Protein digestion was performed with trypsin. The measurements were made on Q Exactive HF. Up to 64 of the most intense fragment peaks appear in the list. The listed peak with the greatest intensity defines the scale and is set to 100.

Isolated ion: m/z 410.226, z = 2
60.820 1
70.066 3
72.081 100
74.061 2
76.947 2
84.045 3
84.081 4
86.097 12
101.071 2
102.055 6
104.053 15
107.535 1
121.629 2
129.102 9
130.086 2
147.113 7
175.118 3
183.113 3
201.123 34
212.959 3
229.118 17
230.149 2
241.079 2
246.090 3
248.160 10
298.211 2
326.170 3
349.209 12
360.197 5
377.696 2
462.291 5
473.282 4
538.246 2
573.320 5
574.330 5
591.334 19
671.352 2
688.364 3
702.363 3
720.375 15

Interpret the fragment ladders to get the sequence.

The neutral mass of the precursor (m/z 410.226, 2+) is 818.437 Da.

We read the y series from the C-terminus, starting from water plus a proton (19.018):
y1 147.113: +128.095 = K
y2 248.160: +101.047 = T
y3 349.209: +101.049 = T
y4 462.291: +113.082 = L/I
y5 591.334: +129.043 = E
y6 720.375: +129.041 = E
Between the last y ion and the whole peptide (MH+): 99.07 = V

It matches VEEITTK, which is 818.439 Da by calculation. Telling L from I takes more than these masses.

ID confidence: firm, 99%
Peaks accounted for: 72.081 immonium V, 74.061 immonium T, 84.045 immonium E-H2O, 84.081 immonium K-NH3, 86.097 immonium L/I, 102.055 immonium E, 129.102 y1-H2O, 130.086 y1-NH3, 147.113 y1, 201.123 a2, 229.118 b2, 230.149 y2-H2O, 248.160 y2, 349.209 y3, 462.291 y4, 573.320 y5-H2O, 591.334 y5, 702.363 y6-H2O, 720.375 y6